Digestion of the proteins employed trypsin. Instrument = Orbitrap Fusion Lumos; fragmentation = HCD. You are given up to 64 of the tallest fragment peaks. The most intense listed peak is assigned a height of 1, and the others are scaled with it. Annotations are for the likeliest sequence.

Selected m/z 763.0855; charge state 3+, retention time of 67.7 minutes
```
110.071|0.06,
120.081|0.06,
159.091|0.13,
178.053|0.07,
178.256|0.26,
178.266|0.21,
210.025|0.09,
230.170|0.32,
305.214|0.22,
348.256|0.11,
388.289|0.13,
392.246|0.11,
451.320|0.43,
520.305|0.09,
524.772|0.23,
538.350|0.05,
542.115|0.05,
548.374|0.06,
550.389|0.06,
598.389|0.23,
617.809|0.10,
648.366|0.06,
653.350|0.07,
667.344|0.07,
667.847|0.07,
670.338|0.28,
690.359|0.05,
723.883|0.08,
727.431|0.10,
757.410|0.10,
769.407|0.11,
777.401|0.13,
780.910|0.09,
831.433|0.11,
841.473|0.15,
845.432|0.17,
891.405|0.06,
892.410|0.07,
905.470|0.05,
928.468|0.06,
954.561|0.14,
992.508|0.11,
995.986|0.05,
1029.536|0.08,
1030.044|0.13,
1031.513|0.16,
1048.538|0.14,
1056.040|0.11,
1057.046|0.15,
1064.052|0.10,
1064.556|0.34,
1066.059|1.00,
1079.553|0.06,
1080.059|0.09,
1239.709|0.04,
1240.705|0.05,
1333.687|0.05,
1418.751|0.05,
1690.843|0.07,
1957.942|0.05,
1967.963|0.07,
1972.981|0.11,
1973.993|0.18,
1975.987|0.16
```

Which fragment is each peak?
120.08 [imm F] | 159.09 [imm W] | 305.21 [cleaved tag] | 392.25 [b(1)] | 451.32 [y(1)] | 520.31 [b(2)] | 524.77 [b(6)++] | 598.39 [y(2)] | 617.81 [b(7)++] | 648.37 [b(3)] | 667.34 [b(8)++] | 667.85 [b(8)++ isotope] | 723.88 [b(9)++] | 727.43 [y(3)] | 757.41 [precursor-NH3+++] | 777.40 [b(4)] | 780.91 [b(10)++] | 841.47 [y(4)] | 845.43 [b(11)++] | 954.56 [y(5)] | 1031.51 [b(6)-NH3] | 1048.54 [b(6)] | 1239.71 [y(7)] | 1240.71 [y(7) isotope] | 1333.69 [b(8)]

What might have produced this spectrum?
(tmtpro)-SQQERDWVLNEFK(tmtpro)
Match confidence: 0.99

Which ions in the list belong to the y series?
y1, y2, y3, y4, y5 and y7.

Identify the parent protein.
Probable ATP-dependent RNA helicase DDX5 (Ddx5, Q61656), residues 376 to 388.

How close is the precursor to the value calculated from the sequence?
theoretical_mz=763.0824; error=+4.1 ppm.